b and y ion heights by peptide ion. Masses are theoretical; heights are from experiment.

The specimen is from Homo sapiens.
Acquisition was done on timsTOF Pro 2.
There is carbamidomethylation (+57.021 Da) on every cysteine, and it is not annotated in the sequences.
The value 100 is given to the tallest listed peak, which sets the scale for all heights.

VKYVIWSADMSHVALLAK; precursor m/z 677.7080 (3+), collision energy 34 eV
228.1707:38.2 [b2+]; 331.2340:44.6 [y3+]; 376.2449:40.9 [y7++]; 391.2340:80.9 [b3+]; 419.7609:28.2 [y8++]
444.3181:50.0 [y4+]; 485.2811:27.3 [y9++]; 490.3024:25.5 [b4+]; 515.3552:100.0 [y5+]; 531.7845:33.6 [b9++]
542.7946:36.4 [y10++]; 578.3132:25.5 [y11++]; 603.3865:32.7 [b5+]; 614.4236:36.4 [y6+]; 621.8292:44.6 [y12++]
709.3503:27.3 [b12++]; 714.8688:41.8 [y13++]; 751.4825:9.1 [y7+]; 771.4109:47.3 [y14++]; 789.4658:21.8 [b6+]
820.9451:65.5 [y15++]; 838.5145:100.0 [y8+]; 902.4767:19.1 [y16++]; 969.5550:12.7 [y9+]; 1062.5619:20.9 [b9+]
1084.5819:62.7 [y10+]; 1155.6190:41.8 [y11+]; 1242.6511:31.8 [y12+]; 1428.7303:70.0 [y13+]; 1587.7988:51.8 [b14+]

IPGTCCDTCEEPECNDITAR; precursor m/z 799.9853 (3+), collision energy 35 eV
246.1561:28.5 [y2+]; 347.2037:35.8 [y3+]; 425.1978:8.1 [y7++]; 460.2878:17.1 [y4+]; 529.2439:45.5 [b5+]
538.2455:100.0 [y9++]; 575.3148:17.9 [y5+]; 689.3577:34.2 [y6+]; 804.3015:17.1 [b7+]; 849.3883:34.2 [y7+]
905.3492:20.3 [b8+]; 1065.3798:39.0 [b9+]; 1075.4836:35.0 [y9+]; 1194.4224:17.9 [b10+]; 1204.5262:43.1 [y10+]
1323.4650:23.6 [b11+]

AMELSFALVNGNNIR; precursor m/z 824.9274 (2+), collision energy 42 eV
203.0849:80.7 [b2+]; 288.2030:30.0 [y2+]; 332.1275:49.3 [b3+]; 402.2459:26.4 [y3+]; 445.2115:42.1 [b4+]
516.2889:29.3 [y4+]; 532.2435:35.0 [b5+]; 573.3104:100.0 [y5+]; 679.3120:18.6 [b6+]; 687.3533:70.7 [y6+]
750.3491:47.1 [b7+]; 786.4217:30.7 [y7+]; 863.4332:7.1 [b8+]; 899.5057:72.9 [y8+]; 970.5428:57.1 [y9+]
1117.6113:66.4 [y10+]; 1133.5659:10.0 [b11+]; 1204.6433:70.0 [y11+]; 1317.7274:7.9 [y12+]; 1446.7699:8.6 [y13+]

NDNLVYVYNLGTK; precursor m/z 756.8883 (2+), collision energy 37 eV
230.0771:35.5 [b2+]; 344.1201:40.8 [b3+]; 418.2660:19.1 [y4+]; 457.2041:100.0 [b4+]; 532.3090:44.7 [y5+]
556.2725:7.9 [b5+]; 695.3723:48.7 [y6+]; 719.3359:34.2 [b6+]; 794.4407:54.0 [y7+]; 957.5040:61.2 [y8+]
1056.5724:54.6 [y9+]; 1169.6565:21.1 [y10+]; 1208.5946:17.8 [b10+]

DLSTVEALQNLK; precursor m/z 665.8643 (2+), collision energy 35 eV
229.1183:67.0 [b2+]; 260.1969:10.7 [y2+]; 316.1503:44.7 [b3+]; 374.2398:82.5 [y3+]; 417.1980:52.4 [b4+]
502.2984:72.8 [y4+]; 615.3824:61.2 [y5+]; 686.4196:59.2 [y6+]; 716.3461:32.0 [b7+]; 815.4622:100.0 [y7+]
914.5306:26.2 [y8+]; 1015.5782:64.1 [y9+]; 1102.6102:36.9 [y10+]

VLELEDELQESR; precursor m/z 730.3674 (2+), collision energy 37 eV
213.1598:35.4 [b2+]; 262.1510:65.6 [y2+]; 342.2024:57.3 [b3+]; 391.1936:25.0 [y3+]; 455.2864:26.0 [b4+]
519.2521:100.0 [y4+]; 632.3362:56.2 [y5+]; 699.3560:38.5 [b6+]; 761.3788:51.0 [y6+]; 828.3986:10.4 [b7+]
876.4058:95.8 [y7+]; 1005.4484:74.0 [y8+]; 1118.5323:50.0 [y9+]; 1247.5750:43.8 [y10+]; 1360.6591:10.4 [y11+]

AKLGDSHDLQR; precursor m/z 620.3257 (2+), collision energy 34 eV
303.1775:46.1 [y2+]; 313.2234:39.1 [b3+]; 416.2616:100.0 [y3+]; 485.2718:62.6 [b5+]; 531.2885:94.8 [y4+]
572.3038:18.3 [b6+]; 668.3475:19.1 [y5+]; 709.3628:51.3 [b7+]; 755.3795:66.9 [y6+]; 824.3897:69.6 [b8+]
870.4064:41.7 [y7+]; 927.4279:90.4 [y8+]; 937.4738:9.6 [b9+]; 1040.5120:89.6 [y9+]; 1065.5323:27.8 [b10+]

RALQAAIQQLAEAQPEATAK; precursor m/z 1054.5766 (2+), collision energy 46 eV
611.3624:21.3 [b6+]; 616.3301:100.0 [y6+]; 724.4464:45.4 [b7+]; 744.3887:28.7 [y7+]; 852.5050:41.7 [b8+]
944.4683:50.9 [y9+]; 1164.6848:29.6 [b11+]; 1384.7067:10.2 [y13+]; 1492.8230:19.4 [b14+]

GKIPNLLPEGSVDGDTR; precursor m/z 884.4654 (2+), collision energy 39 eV
276.1666:55.7 [y2+]; 299.2078:47.1 [b3+]; 396.2605:81.4 [b4+]; 448.2150:54.3 [y4+]; 623.3875:82.9 [b6+]
662.3104:14.3 [y6+]; 736.4716:62.8 [b7+]; 806.3639:75.7 [y8+]; 935.4065:80.0 [y9+]; 1032.4592:68.6 [y10+]
1145.5433:71.4 [y11+]; 1258.6273:32.9 [y12+]; 1469.7230:14.3 [y14+]; 1492.7642:100.0 [b15+]

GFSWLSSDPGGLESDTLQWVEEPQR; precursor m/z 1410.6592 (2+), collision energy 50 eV
658.3155:91.5 [y5+]; 757.3839:51.1 [y6+]; 943.4632:25.5 [y7+]; 1071.5217:46.8 [y8+]; 1535.6649:100.0 [b15+]

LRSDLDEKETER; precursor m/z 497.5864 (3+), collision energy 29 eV
304.1616:44.3 [y2+]; 357.2245:32.0 [b3+]; 405.2092:100.0 [y3+]; 472.2514:52.6 [b4+]; 534.2518:61.9 [y4+]
543.7749:55.7 [b9++]; 585.3355:44.3 [b5+]; 662.3468:11.3 [y5+]; 700.3624:74.2 [b6+]; 791.3893:33.0 [y6+]
829.4050:51.6 [b7+]

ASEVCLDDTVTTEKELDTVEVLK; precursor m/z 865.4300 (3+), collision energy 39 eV
288.1190:61.0 [b3+]; 359.2653:96.6 [y3+]; 387.1874:39.0 [b4+]; 488.3079:100.0 [y4+]; 587.3763:42.4 [y5+]
702.3850:16.9 [y12++]; 803.4509:22.0 [y7+]; 967.9939:39.0 [y17++]; 1024.5359:57.6 [y18++]; 1104.5513:71.2 [y19++]
1218.6067:40.7 [y21++]; 1504.8104:40.7 [y13+]

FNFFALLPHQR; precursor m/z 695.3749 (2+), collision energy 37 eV
262.1186:29.8 [b2+]; 409.1870:86.9 [b3+]; 537.2892:100.0 [y4+]; 627.2925:28.6 [b5+]; 650.3733:41.7 [y5+]
763.4573:60.7 [y6+]; 834.4944:53.6 [y7+]; 981.5629:31.0 [y8+]